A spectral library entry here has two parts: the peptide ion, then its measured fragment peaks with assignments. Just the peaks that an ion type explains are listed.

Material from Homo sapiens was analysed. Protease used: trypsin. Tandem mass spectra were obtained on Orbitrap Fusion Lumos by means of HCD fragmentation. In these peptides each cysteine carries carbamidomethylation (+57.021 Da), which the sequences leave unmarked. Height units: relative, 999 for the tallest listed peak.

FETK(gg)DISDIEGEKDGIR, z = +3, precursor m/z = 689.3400
723.858=999 [y13++], 774.408=709 [y7], 895.449=701 [y15++], 597.301=609 [y15+++], 249.123=572 [a2],
903.449=456 [y8], 277.118=454 [b2], 609.801=406 [y11++], 508.772=367 [y9++], 683.338=359 [prec-H2O+++],
666.347=327 [y12++], 844.925=311 [y14++], 1016.535=216 [y9], 345.226=214 [y3], 1131.573=194 [y10],
959.971=157 [y16++], 1446.699=148 [y13], 387.709=147 [y7++], 459.223=130 [b7-H2O++]
Chance of being right: 0.99